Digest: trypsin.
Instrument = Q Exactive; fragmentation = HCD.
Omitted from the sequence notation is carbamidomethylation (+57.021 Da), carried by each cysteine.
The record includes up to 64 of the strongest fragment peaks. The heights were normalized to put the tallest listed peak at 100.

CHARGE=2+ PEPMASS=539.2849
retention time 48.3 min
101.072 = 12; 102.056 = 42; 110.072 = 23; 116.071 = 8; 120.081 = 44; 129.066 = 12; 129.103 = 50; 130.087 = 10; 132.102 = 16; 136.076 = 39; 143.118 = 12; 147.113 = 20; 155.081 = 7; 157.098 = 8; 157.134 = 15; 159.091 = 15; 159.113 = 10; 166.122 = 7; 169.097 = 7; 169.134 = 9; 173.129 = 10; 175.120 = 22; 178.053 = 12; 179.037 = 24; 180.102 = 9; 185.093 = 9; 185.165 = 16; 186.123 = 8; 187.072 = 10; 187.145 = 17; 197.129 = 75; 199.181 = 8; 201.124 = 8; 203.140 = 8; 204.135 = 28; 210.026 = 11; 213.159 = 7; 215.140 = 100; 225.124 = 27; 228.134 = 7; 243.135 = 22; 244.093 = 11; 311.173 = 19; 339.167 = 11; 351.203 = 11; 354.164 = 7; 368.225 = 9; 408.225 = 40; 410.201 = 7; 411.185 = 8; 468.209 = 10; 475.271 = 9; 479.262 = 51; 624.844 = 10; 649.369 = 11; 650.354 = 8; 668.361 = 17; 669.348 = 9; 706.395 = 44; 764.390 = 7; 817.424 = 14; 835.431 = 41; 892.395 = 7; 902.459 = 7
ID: EIEGGIAGFGK
Probability correct: 99%
Close rivals: -
Modified residues: none | Monoisotopic mass: 1076.5502 Da | Precursor error: +4.7 ppm | Matched intensity: 55% | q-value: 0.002 | Observed mass: 1076.555 Da | Specificity: one end was not made by the enzyme | Order not fixed by the main ion series: E1-I2, G5-I6
What each peak is:
101.072 = 12 (internal AG-CO); 102.056 = 42 (a1); 110.072 = 23 (?); 116.071 = 8 (?); 120.081 = 44 (imm(F)); 129.066 = 12 (internal AG); 129.103 = 50 (y1-H2O); 130.087 = 10 (y1-NH3); 132.102 = 16 (?); 136.076 = 39 (?); 143.118 = 12 (?); 147.113 = 20 (y1); 155.081 = 7 (?); 157.098 = 8 (?); 157.134 = 15 (?); 159.091 = 15 (?); 159.113 = 10 (?); 166.122 = 7 (?); 169.097 = 7 (?); 169.134 = 9 (?); 173.129 = 10 (?); 175.120 = 22 (?); 178.053 = 12 (?); 179.037 = 24 (?); 180.102 = 9 (?); 185.093 = 9 (?); 185.165 = 16 (?); 186.123 = 8 (y2-H2O); 187.072 = 10 (internal EG); 187.145 = 17 (?); 197.129 = 75 (?); 199.181 = 8 (?); 201.124 = 8 (?); 203.140 = 8 (?); 204.135 = 28 (y2); 210.026 = 11 (?); 213.159 = 7 (?); 215.140 = 100 (a2); 225.124 = 27 (b2-H2O); 228.134 = 7 (internal GGI); 243.135 = 22 (b2); 244.093 = 11 (internal EGG); 311.173 = 19 (?); 339.167 = 11 (?); 351.203 = 11 (y3); 354.164 = 7 (b3-H2O); 368.225 = 9 (?); 408.225 = 40 (y4); 410.201 = 7 (?); 411.185 = 8 (b4-H2O); 468.209 = 10 (b5-H2O); 475.271 = 9 (?); 479.262 = 51 (y5); 624.844 = 10 (?); 649.369 = 11 (y7); 650.354 = 8 (?); 668.361 = 17 (?); 669.348 = 9 (?); 706.395 = 44 (y8); 764.390 = 7 (?); 817.424 = 14 (y9-H2O); 835.431 = 41 (y9); 892.395 = 7 (?); 902.459 = 7 (?)